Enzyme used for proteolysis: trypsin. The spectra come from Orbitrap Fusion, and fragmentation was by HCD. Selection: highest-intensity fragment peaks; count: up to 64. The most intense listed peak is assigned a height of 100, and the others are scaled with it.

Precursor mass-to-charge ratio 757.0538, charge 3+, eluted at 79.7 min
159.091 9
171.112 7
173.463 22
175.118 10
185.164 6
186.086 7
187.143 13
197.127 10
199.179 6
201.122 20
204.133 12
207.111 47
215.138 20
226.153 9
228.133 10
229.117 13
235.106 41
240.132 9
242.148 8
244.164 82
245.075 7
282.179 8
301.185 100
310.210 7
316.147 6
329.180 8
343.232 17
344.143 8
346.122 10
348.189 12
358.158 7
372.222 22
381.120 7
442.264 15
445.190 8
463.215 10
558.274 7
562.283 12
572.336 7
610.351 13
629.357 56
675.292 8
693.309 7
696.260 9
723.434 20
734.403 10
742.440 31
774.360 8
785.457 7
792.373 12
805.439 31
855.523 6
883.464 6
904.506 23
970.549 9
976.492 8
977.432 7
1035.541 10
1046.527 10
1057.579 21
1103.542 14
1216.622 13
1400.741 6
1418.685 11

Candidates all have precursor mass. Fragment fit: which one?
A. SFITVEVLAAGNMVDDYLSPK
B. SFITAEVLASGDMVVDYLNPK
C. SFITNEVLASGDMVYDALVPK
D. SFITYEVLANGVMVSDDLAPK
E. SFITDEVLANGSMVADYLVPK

E, sequence SFITDEVLANGSMVADYLVPK. A count of matched b and y ions gives 3 for A, 3 for B, 7 for C, 3 for D and 11 for E.

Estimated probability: 99%
Assigned peaks: 207.11 = a2 | 226.15 = y2-18 | 235.11 = b2 | 244.16 = y2 | 310.21 = int. LVP | 343.23 = y3 | 344.14 = int. DEV | 346.12 = int. TDE | 348.19 = b3 | 445.19 = int. TDEV | 463.22 = int. ADYL | 675.29 = b6-18 | 693.31 = b6 | 734.40 = y6 | 774.36 = b7-18 | 792.37 = b7 | 805.44 = y7 | 904.51 = y8 | 976.49 = b9 | 1035.54 = y9